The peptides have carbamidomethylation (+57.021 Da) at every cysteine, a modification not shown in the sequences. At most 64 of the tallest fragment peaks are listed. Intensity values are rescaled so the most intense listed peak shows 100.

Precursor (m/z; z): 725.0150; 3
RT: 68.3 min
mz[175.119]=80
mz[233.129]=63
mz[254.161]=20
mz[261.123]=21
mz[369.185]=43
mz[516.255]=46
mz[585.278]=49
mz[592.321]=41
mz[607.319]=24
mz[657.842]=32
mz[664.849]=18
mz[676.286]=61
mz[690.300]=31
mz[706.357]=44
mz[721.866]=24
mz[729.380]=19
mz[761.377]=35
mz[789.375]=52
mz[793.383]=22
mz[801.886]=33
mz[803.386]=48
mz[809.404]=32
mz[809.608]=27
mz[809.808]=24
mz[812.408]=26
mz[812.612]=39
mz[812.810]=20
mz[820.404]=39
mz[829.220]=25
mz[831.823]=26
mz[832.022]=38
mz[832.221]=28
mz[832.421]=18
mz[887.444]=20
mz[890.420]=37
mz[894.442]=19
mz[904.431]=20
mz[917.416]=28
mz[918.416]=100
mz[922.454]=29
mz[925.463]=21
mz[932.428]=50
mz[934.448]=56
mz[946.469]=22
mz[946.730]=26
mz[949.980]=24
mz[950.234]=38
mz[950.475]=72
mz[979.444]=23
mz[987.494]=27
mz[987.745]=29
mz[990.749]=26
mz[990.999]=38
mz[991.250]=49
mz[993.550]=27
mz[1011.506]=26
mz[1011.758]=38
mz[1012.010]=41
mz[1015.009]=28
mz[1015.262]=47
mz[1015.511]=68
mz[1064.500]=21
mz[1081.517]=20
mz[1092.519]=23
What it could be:
- GSIEFKDDSLFNNNGNVFR (confidence 90%)
Modified residues: none; Molecular formula: C95H141N27O32; Precursor error: -0.2 ppm; Share of listed intensity explained: 19%; Backbone bonds with an ion: 7 of 18; Source protein: Uncharacterized protein (Esi_0115_0034, D7FHY2); Taxon: Ectocarpus siliculosus; Neutral mass: 2172.023 Da; Stretches of unproven order: G1-S9, G15-F18
Peak labels: y1 175.119, y8 934.448, y7-NH3 803.386, y6 706.357, y5 592.321, y7 820.404, y8-NH3 917.416, b9 979.444, b10 1092.519, y9-NH3 1064.500, y9 1081.517

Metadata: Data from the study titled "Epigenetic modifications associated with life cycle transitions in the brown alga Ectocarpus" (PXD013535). The sample comes from Ectocarpus siliculosus. Conditions of this sample: strain: Ec32; material: histones from isolated nuclei; extract: acid-extracted histones, SDS-PAGE gel band, protease digest. The proteins underwent trypsin digestion. Precursors were fragmented using HCD; instrument: Q Exactive HF-X.